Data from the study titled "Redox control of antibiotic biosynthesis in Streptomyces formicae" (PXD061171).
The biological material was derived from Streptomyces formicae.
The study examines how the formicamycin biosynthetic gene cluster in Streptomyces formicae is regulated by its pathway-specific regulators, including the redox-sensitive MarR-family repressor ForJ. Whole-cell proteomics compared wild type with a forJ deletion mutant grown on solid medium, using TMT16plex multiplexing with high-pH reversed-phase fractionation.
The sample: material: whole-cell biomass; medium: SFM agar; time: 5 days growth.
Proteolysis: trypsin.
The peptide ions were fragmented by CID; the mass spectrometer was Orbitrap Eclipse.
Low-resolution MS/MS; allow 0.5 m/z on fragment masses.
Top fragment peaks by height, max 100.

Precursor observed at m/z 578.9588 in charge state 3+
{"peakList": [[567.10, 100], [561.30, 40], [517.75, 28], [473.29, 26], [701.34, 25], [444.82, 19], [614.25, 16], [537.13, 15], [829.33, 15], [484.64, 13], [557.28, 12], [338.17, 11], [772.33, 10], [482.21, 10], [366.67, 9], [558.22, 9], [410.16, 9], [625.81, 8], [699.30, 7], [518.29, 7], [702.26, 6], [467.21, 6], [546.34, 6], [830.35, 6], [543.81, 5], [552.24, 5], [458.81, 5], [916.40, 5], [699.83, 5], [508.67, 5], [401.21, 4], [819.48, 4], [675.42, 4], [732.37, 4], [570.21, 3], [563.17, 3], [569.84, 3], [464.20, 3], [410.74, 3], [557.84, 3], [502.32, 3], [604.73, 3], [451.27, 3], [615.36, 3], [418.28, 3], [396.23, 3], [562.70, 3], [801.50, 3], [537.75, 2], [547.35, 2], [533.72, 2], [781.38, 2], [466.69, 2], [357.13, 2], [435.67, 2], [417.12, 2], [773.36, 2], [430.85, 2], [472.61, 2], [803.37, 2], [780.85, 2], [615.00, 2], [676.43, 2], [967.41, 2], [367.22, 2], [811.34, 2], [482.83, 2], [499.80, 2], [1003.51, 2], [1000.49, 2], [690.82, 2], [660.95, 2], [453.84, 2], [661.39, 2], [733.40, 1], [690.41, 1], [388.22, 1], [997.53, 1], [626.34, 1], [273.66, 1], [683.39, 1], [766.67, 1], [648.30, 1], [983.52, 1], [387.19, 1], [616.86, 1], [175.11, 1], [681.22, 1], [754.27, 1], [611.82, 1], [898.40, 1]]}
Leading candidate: (tmtpro)-LQEGSSGASFEYR [99%]
PTMs: a TMTpro tag on the N-terminus; Monoisotopic mass: 1733.8545 Da; Error: +0.0 ppm; Intensity explained: 53%; Bond coverage: 11 of 12; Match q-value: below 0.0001; Protein match: Extracellular small neutral protease (KY5_4170, A0A291QC92); Precursor neutral mass: 1733.855 Da; Order not fixed by the main ion series: Y12-R13
Fragment assignments:
- y2, 338.17
- b4^2+, 366.67
- b5^2+, 410.16
- b1, 418.28
- b6-H2O^2+, 444.82
- y8^2+, 458.81
- y3, 467.21
- b7-H2O^2+, 473.29
- b7^2+, 482.21
- y9^2+, 502.32
- b8^2+, 517.75
- b2, 546.34
- b2 iso1, 547.35
- b9-H2O^2+, 552.24
- b9^2+, 561.30
- y4, 614.25
- b10-H2O^2+, 625.81
- b3, 675.42
- b3 iso1, 676.43
- b11^2+, 699.30
- y5, 701.34
- y5 iso1, 702.26
- b4, 732.37
- b4 iso1, 733.40
- y6, 772.33
- y6 iso1, 773.36
- b5-H2O, 801.50
- b5, 819.48
- y7, 829.33
- y7 iso1, 830.35
- y8, 916.40